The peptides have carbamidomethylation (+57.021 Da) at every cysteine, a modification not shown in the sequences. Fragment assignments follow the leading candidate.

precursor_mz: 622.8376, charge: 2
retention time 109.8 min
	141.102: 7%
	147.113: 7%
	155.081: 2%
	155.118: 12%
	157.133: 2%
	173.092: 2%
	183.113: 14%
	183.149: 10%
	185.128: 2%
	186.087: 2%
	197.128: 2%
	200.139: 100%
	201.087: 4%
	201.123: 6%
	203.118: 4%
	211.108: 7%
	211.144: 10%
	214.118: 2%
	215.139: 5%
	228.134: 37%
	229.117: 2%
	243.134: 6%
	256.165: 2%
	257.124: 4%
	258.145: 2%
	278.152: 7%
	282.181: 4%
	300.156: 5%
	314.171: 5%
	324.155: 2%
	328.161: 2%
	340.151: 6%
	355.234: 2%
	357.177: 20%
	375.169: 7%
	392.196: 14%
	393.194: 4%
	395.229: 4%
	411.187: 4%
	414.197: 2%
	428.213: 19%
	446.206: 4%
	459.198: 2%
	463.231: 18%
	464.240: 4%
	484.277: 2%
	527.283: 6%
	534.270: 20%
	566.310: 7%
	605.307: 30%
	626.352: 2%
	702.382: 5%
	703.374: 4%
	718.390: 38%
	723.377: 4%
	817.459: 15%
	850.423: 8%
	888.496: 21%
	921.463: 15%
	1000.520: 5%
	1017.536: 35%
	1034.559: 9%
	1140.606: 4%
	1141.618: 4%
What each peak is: 147.113 = y1+, 278.152 = y2+, 392.196 = y3+, 463.231 = y4+, 534.270 = y5+, 605.307 = y6+, 718.390 = y7+, 817.459 = y8+, 888.496 = y9+, 1017.536 = y10+, 228.134 = b2+, 357.177 = b3+, 428.213 = b4+, 527.283 = b5+, 375.169 = y3-NH3+, 446.206 = y4-NH3+, 1000.520 = y10-NH3+, 211.108 = b2-NH3+, 340.151 = b3-NH3+, 411.187 = b4-NH3+, 200.139 = a2+, 157.133 = int(LA-CO), 173.092 = int(EA-CO), 185.128 = int(LA), 186.087 = int(AN), 201.087 = int(EA), 214.118 = int(AAA), 215.139 = int(IE-CO), 243.134 = int(IE), 256.165 = int(LAA), 257.124 = int(AAN), 300.156 = int(EAV), 314.171 = int(IEA), 328.161 = int(AAAN), 355.234 = int(AVLA)
Top hit: NIEAVLAAANMK
ID confidence: 0.99
Other candidates: none in contention
Modifications: none
Elemental formula: C53H93N15O17S
Calculated mass: 1243.6595 Da
Precursor mass error: +1.0 ppm
Backbone bonds with an ion: 10 of 11
Species: Bdellovibrio bacteriovorus

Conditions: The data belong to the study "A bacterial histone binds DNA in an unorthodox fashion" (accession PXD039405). Sample details: organism: Bdellovibrio bacteriovorus; material: cells; extract: whole cell extract; method: Q Exactive, HCD, 120 min gradient. Proteins were proteolysed with trypsin. Fragmentation mode: HCD.